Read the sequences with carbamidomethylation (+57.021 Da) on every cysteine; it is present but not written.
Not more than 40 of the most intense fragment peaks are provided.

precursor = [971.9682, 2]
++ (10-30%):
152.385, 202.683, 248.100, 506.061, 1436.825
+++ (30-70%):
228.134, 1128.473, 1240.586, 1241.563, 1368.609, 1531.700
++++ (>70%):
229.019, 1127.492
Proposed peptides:
#1 LNIAYQIGASEQCQGYK | 0.90
Intensity explained: 47%
Bonds covered: 5 of 16
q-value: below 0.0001
Protein: Isoform 2 of Adhesion G protein-coupled receptor L3 (ADGRL3, Q9HAR2-2)
Position in protein: 1215-1231
Residues the ladder does not order: L1-N2, I3-A4, G8-K17
Matched peaks: {"1127.492": "y10", "1240.586": "y11", "1368.609": "y12", "1531.700": "y13", "228.134": "b2"}

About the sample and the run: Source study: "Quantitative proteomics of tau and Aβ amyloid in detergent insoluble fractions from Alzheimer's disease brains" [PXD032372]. The sample under study is from Homo sapiens. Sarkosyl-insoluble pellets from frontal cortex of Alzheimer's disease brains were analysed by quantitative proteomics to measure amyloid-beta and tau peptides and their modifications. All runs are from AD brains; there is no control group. The digestion used trypsin. Fragmentation was carried out by HCD, with Orbitrap Eclipse as the instrument.